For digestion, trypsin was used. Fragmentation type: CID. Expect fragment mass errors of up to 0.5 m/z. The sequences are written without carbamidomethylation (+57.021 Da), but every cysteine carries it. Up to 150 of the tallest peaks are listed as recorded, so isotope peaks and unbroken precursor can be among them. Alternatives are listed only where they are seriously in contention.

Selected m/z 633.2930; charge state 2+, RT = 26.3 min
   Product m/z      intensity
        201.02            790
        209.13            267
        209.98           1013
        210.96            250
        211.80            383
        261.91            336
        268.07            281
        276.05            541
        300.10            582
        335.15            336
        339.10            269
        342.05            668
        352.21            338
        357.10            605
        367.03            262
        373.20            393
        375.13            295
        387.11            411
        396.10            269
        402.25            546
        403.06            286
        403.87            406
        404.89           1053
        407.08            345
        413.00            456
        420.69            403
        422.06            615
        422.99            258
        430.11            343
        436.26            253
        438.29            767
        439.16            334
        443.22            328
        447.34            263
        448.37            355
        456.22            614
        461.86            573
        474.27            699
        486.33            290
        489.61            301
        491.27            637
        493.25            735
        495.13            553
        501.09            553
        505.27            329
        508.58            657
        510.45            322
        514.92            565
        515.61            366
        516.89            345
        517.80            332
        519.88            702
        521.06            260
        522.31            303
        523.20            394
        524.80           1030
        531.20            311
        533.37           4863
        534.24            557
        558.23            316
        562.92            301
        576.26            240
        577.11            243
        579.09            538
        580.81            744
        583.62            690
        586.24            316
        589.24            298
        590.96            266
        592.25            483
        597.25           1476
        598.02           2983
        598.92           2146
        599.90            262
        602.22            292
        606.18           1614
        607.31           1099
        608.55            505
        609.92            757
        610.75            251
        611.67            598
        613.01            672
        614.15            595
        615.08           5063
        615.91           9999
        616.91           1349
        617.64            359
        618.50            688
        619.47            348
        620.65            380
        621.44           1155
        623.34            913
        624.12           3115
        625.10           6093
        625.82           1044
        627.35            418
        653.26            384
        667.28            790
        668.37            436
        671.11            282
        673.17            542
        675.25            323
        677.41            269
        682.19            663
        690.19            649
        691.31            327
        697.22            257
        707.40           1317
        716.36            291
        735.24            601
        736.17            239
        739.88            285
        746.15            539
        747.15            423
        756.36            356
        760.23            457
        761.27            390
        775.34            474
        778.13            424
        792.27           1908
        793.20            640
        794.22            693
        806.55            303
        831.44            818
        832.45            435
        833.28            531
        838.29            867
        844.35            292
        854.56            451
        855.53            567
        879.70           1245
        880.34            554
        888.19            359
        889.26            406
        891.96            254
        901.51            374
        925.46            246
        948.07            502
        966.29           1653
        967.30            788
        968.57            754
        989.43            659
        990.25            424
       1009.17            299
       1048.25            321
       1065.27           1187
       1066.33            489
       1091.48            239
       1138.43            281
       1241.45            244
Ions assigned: 491.27 = y4+, 606.18 = y5+, 735.24 = y6+, 792.27 = y7+, 966.29 = y9+, 1065.27 = y10+, 533.37 = y10++, 201.02 = b2+, 300.10 = b3+, 387.11 = b4+, 531.20 = b6+, 1091.48 = b11+, 456.22 = b5-H2O+, 624.12 = precursor-H2O++, 625.10 = precursor-NH3++, 736.17 = y6+ isotope, 793.20 = y7+ isotope, 967.30 = y9+ isotope, 1066.33 = y10+ isotope
Rank 1: SIVSSGEDGCVR
Match probability: 0.99
Mods: only the fixed ones
Formula: C49H84N16O21S
Explained intensity: 24%
Bond coverage: 8 of 11
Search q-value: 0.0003
Stretches of unproven order: S1-I2, G9-V11